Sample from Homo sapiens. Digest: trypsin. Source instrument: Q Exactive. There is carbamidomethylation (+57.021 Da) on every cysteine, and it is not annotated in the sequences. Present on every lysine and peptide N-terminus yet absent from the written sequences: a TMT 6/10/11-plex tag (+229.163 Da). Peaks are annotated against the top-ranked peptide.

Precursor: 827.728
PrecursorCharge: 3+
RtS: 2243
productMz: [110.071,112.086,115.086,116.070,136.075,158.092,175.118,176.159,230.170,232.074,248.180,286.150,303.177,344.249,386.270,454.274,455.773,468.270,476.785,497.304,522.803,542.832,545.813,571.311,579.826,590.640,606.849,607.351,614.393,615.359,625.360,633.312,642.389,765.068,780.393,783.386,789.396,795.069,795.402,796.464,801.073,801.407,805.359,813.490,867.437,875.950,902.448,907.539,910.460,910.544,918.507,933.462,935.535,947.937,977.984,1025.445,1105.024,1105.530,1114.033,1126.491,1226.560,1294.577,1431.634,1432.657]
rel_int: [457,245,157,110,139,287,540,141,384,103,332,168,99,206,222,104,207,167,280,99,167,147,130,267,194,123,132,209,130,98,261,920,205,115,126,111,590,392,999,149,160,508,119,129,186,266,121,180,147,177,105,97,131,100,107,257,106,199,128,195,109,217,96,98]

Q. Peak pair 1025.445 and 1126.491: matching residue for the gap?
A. The gap equals 101.046 and corresponds to threonine (T), which has a residue mass of 101.048.

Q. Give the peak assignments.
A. parent-H3PO4 3+ M+1 795.40; y6 633.31; y1 175.12; imm(H) 110.07; parent-H3PO4 3+ 795.07; whole tag 230.17; y1-NH3 158.09; b7 2+ 476.79; b15-H3PO4 2+ 875.95; b4-NH3 625.36; y10 1025.45; imm(R-NH3) 112.09; b1 386.27; y13-H3PO4 1294.58; b4 642.39; y11 1126.49; b9-H3PO4 2+ 579.83; y3-NH3 286.15; b7-NH3 2+ 468.27; b6 796.46; imm(Y) 136.08; b7-NH3 935.54; a4 614.39; y8 805.36; int. CA 232.07; b3-NH3 497.30; y3 303.18; y14-H3PO4 1431.63

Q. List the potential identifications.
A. RGAQPGRHS(+79.97)VTGYGDCAVGAR - 98%

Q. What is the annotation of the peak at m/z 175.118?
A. For m/z 175.118, the assignment is y1: the last residue (R), charge 1+.

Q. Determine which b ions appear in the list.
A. b1, b4, b6 and b7.

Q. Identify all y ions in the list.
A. y1, y3, y6, y8, y10 and y11.